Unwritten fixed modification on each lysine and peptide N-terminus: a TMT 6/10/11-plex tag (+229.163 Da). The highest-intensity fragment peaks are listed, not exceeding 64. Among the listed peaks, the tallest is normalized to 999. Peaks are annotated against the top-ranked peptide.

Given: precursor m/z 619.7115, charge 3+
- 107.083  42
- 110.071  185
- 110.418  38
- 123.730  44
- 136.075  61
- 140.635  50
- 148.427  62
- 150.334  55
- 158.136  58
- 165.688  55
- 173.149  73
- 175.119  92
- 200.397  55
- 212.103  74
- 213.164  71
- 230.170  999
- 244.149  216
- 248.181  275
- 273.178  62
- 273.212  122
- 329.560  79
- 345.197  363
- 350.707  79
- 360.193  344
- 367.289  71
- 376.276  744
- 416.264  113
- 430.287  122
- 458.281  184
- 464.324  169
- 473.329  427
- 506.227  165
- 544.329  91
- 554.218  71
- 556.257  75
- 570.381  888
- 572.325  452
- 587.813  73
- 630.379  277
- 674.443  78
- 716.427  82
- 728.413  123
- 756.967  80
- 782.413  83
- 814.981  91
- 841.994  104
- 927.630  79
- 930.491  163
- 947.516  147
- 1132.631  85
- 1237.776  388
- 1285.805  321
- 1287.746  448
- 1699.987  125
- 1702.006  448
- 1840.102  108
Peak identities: 376.28 -> y1 +K, 473.33 -> y2 +P, 570.38 -> y3 +P, 927.63 -> y4 +K, 464.32 -> y4 2+, 1285.81 -> y7 +PNF, 756.97 -> y9 2+ +LN, 345.20 -> b1 +D, 458.28 -> b2 +L, 572.33 -> b3 +N, 930.49 -> b6 +PNF, 1287.75 -> b7 +K, 430.29 -> a2, 544.33 -> a3, 212.10 -> internal-NP, 716.43 -> internal-PNFK, 230.17 -> intact tag
Likeliest peptide: DLNPNFKPPK
Estimated confidence: very high
Modifications: only the fixed ones
Elemental formula: C78[13C]12H144N17[15N]3O21
Calculated mass: 1856.1129 Da
Precursor mass error: -0.1 ppm
Intensity explained: 55%
Precursor neutral mass: 1856.113 Da
Stretches of unproven order: P4-F6

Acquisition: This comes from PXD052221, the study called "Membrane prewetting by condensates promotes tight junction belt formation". The sample is from Canis lupus familiaris. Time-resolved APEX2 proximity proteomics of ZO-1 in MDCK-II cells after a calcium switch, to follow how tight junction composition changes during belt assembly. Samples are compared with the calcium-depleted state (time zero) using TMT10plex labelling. The sample: strain: MDCK-II. Digestion of the proteins employed trypsin. The instrument used was Orbitrap Fusion Lumos.